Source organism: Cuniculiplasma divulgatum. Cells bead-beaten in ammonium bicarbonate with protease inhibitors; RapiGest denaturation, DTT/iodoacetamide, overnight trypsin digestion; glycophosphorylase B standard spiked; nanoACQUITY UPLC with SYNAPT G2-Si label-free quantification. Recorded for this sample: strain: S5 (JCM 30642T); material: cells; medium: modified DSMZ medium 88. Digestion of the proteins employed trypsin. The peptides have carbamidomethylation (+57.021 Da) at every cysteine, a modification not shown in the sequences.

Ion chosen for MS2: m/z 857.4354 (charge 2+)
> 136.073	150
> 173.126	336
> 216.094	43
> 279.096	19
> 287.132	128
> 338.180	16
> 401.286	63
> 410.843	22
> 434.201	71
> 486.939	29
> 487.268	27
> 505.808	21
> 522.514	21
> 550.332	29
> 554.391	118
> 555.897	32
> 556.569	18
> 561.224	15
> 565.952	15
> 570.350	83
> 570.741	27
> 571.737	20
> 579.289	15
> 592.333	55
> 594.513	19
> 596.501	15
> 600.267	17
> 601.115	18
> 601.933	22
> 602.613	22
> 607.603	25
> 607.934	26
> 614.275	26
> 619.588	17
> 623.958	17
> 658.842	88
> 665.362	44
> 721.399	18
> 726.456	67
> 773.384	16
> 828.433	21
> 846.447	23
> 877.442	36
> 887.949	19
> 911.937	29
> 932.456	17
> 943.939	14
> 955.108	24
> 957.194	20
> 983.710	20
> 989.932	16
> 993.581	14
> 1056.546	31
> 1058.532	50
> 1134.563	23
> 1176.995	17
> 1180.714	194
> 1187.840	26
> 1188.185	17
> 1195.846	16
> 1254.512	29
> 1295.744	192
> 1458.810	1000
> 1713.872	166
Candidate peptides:
  ASEELKEVYDIVYR | 90%
Mods: none; Theoretical neutral mass: 1712.8621 Da; Bonds covered: 5 of 13; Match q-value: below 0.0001; Source protein: Xaa-Pro aminopeptidase (CSP5_0737, A0A1N5TYF6); Protein positions: 238-251; Order not fixed by the main ion series: A1-K6, E7-V8, I11-V12, Y13-R14
Peak identities:
- precursor, 1713.872
- imm Y, 136.073
- y5, 665.362
- y8, 1056.546
- y4, 550.332
- y6, 828.433
- y2, 338.180